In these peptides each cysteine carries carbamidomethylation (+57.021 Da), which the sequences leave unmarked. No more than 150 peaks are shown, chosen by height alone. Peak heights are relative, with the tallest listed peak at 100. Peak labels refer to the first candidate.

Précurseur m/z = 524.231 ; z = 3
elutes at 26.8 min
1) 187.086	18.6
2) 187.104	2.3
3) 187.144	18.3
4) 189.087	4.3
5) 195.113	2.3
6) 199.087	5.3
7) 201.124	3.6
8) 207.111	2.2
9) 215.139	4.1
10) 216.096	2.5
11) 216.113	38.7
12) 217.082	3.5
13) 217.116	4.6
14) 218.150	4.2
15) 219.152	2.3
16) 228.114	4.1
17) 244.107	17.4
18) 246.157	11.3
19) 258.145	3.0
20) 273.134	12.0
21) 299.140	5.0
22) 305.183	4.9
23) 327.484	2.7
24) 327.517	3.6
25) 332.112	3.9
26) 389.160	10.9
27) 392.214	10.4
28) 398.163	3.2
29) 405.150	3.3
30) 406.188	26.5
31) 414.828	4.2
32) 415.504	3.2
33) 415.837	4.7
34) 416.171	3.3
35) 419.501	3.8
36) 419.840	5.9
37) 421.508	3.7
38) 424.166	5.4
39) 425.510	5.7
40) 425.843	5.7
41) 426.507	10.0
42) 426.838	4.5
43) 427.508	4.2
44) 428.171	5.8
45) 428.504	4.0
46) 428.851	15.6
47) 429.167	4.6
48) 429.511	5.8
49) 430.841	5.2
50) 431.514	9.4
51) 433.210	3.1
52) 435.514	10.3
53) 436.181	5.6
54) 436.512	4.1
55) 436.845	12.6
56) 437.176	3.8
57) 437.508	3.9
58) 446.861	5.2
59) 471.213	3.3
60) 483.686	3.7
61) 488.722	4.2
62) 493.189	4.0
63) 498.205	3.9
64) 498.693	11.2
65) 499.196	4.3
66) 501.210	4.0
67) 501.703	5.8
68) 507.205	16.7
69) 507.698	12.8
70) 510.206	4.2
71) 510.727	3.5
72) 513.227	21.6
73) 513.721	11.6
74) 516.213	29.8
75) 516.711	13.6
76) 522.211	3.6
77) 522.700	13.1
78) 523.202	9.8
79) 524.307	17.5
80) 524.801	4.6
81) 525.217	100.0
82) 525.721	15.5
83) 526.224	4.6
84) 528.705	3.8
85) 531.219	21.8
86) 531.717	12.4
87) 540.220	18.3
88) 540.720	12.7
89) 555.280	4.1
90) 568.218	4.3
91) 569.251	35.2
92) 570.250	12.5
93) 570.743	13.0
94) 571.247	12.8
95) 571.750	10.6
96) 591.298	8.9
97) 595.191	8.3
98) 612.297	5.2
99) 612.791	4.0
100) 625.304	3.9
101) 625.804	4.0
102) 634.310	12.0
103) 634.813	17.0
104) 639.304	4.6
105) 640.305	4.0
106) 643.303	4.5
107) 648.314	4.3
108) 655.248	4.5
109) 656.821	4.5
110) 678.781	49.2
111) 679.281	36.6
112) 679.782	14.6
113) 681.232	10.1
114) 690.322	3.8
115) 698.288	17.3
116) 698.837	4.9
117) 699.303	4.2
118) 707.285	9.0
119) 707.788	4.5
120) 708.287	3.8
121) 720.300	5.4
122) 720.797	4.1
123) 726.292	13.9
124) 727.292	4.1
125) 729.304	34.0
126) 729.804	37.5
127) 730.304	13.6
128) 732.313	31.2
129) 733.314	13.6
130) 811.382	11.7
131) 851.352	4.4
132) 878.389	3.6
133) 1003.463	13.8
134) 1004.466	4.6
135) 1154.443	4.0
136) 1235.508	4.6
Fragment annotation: 187.144 a2, 215.139 b2, 246.157 y2, 389.160 y3-NH3, 406.188 y3, 568.218 b5, 569.251 y4, 570.250 y4 13C, 570.743 y9++, 571.247 y9++ 13C, 571.750 y9++ 13C2, 655.248 b6, 678.781 y11++, 679.281 y11++ 13C, 679.782 y11++ 13C2, 720.300 y12-H2O++, 720.797 y12-H2O++ 13C, 726.292 b7, 727.292 b7 13C, 729.304 y12++, 729.804 y12++ 13C, 730.304 y12++ 13C2, 732.313 y5, 733.314 y5 13C, 1003.463 y8, 1004.466 y8 13C
Matches:
1. LTSEDSAIYYCAR and a sodium ion in place of a proton (+21.982 Da), position not fixed by the fragments	0.45
2. LTSEDSALYYCAR, carrying a sodium ion in place of a proton (+21.982 Da) at an undetermined site	0.45
The I/L forms fit the peaks equally well.
Measured neutral mass: 1569.671 Da

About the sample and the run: The protein sample was treated with trypsin for digestion. These are HCD spectra acquired on Q Exactive.